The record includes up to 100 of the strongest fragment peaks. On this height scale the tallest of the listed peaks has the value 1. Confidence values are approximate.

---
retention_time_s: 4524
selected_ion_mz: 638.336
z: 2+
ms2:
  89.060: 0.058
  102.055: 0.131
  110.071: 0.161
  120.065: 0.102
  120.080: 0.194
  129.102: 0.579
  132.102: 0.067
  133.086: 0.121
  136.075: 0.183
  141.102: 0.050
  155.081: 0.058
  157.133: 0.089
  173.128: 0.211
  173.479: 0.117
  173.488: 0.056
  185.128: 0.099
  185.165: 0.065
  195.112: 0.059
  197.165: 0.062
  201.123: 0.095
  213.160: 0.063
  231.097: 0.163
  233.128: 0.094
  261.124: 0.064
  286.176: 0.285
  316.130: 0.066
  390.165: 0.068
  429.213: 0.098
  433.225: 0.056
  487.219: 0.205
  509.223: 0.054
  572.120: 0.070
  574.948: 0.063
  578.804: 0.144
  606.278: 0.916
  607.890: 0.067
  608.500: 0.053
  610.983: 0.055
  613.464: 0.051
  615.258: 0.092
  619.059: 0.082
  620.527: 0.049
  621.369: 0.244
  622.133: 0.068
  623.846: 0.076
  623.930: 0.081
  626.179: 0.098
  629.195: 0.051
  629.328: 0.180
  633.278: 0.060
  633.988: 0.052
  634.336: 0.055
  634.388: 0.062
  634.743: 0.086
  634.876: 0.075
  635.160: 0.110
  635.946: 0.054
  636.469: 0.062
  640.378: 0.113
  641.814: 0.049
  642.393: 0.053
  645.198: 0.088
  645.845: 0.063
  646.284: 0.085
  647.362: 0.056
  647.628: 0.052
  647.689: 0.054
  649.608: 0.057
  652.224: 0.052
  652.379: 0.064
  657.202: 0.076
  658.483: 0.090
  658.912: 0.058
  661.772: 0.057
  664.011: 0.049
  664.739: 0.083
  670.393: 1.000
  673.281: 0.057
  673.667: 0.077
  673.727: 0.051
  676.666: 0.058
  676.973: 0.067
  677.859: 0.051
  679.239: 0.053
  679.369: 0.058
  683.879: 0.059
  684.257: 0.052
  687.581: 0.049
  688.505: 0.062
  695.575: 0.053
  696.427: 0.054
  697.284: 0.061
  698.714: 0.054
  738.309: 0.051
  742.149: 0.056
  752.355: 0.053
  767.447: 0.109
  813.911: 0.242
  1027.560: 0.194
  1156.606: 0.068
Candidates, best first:
1. KLWEIPPYET (confidence 0.90)
Modifications: none; Chemical formula: C62H90N12O17; Theoretical neutral mass: 1274.6547 Da; Share of listed intensity explained: 35%; Cleavages seen: 4 of 9; From protein: Transmembrane protein 131 (TMEM131, Q92545); Residues: 266-275
Fragment matches:
| m/z | ion |
|---|---|
| 102.055 | y_1-H2O |
| 120.065 | y_1 |
| 136.075 | immonium Y |
| 231.097 | y_2-H2O |
| 390.165 | PYE internal |
| 429.213 | LWE internal |
| 487.219 | PPYE internal |
| 509.223 | y_4 |
| 578.804 | b_9++ |
| 606.278 | y_5 |
| 629.328 | prec-H2O++ |
| 642.393 | a_5 |
| 652.379 | b_5-H2O |
| 670.393 | b_5 |
| 767.447 | b_6 |
| 1027.560 | b_8 |
| 1156.606 | b_9 |

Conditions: The sample comes from Homo sapiens. Sample conditions: run type: fraction series; strain: SK-N-MC expressing HLA-A*02:01; material: cells; health: Ewing sarcoma; treatment: interferon gamma; dose: 100 IU/mL; time: 24 h; extract: HLA class I peptides (bb7.2 immunoprecipitation); fraction: 3. Undigested sample; no protease applied. The instrument was Orbitrap Fusion, and the fragmentation method was HCD.